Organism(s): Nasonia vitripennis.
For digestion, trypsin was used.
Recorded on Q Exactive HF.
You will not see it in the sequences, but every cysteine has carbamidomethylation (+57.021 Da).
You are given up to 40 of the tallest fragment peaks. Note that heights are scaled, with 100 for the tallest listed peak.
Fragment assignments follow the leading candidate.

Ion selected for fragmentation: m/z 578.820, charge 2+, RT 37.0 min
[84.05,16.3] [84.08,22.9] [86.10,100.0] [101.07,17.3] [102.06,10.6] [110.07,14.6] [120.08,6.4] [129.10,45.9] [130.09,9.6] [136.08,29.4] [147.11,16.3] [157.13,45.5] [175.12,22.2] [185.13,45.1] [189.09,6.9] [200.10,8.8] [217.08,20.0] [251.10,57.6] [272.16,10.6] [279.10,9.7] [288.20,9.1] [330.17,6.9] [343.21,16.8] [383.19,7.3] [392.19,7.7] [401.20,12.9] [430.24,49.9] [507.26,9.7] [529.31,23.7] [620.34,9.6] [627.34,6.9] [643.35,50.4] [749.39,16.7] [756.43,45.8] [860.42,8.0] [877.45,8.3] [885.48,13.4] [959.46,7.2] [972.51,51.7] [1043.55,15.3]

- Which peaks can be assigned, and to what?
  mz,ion
84.05,E-H2O immonium
86.10,L/I immonium
102.06,E immonium
157.13,a2+
175.12,y1+
185.13,b2+
189.09,internal SE-CO
217.08,internal SE
272.16,b3+
330.17,internal SEL
343.21,y3+
383.19,b4-H2O+
401.20,b4+
430.24,y4+
529.31,y5+
643.35,y6+
756.43,y7+
885.48,y8+
972.51,y9+
1043.55,y10+

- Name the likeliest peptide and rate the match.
  IASELNVSPAR 99%
Likely co-fragmented peptide: DYQELM[Oxidation]NVK, 2+, precursor 578.27. Ions: y1+ 147.11, b2+ 279.10, y4+ 507.26, y5+ 620.34, y6+ 749.39, y7+ 877.45